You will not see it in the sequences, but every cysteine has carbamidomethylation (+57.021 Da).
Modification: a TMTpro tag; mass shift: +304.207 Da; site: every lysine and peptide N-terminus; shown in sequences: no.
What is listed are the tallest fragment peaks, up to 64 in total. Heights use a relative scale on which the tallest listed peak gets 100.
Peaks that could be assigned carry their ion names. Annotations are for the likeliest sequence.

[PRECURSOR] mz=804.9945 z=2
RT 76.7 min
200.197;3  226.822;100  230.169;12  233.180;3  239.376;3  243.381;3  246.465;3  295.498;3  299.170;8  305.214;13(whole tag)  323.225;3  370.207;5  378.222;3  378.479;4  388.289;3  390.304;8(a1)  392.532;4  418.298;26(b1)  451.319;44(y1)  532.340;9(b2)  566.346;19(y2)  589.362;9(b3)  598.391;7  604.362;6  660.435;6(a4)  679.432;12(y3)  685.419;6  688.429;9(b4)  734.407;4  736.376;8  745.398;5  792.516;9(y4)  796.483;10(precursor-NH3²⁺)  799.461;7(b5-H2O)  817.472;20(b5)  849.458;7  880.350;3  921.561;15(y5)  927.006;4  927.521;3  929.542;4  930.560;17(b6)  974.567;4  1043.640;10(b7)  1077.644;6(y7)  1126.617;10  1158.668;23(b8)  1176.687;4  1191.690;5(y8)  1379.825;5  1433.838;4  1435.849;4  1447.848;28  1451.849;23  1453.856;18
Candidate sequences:
1. LNGVELLDK | 99%
Modifications: only the fixed ones
Chemical formula: C60[13C]14H127N13[15N]4O21
Precursor error: +0.1 ppm
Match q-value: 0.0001
Precursor neutral mass: 1607.974 Da
Order taken from the database: none

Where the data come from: Protein digestion was performed with trypsin. Mass spectrometer: Orbitrap Fusion Lumos.